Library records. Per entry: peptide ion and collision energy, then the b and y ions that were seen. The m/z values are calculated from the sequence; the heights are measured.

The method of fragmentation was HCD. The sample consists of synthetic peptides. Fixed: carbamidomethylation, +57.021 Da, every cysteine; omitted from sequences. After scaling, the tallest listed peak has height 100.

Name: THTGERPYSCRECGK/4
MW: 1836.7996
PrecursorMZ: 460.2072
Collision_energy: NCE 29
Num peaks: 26
147.113 3 y1
204.134 1 y2
239.114 26 b2
340.162 2 b3
341.667 1 b6 2+
364.165 2 y3
386.167 1 y9 3+
397.173 1 b10 3+
438.201 2 y10 3+
448.689 2 y7 2+
449.207 8 b11 3+
481.215 1 y11 3+
492.221 1 b12 3+
493.208 1 y4
500.222 13 y12 3+
515.241 1 b9 2+
530.221 2 y8 2+
533.905 100 y13 3+
564.572 7 b14 3+
578.747 7 y9 2+
579.591 7 y14 3+
656.798 1 y10 2+
721.319 1 y11 2+
749.830 4 y12 2+
800.354 2 y13 2+
896.371 1 y7

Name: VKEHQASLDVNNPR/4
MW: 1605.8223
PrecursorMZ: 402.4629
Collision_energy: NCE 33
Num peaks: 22
136.589 8 y2 2+
175.119 48 y1
228.171 4 b2
272.172 100 y2
311.669 4 b5 2+
347.188 6 b6 2+
357.213 2 b3
386.215 40 y3
390.704 20 b7 2+
447.246 15 b8 2+
494.272 8 b4
500.258 45 y4
504.759 55 b9 2+
554.293 3 b10 2+
557.286 6 y10 2+
599.326 3 y5
622.331 6 b5
693.368 9 b6
780.400 10 b7
893.484 3 b8
1008.511 17 b9
1107.579 1 b10

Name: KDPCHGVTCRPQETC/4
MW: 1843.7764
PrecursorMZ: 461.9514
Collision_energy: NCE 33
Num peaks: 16
179.048 100 y1
244.129 8 b2
280.096 7 y2
299.141 2 b8 3+
319.639 8 b5 2+
341.182 2 b3
348.150 11 b6 2+
397.684 6 b7 2+
404.518 4 b10 3+
479.556 5 b12 3+
522.570 11 b13 3+
556.252 4 b14 3+
638.271 5 b5
695.293 5 b6
718.830 4 b12 2+
783.351 7 b13 2+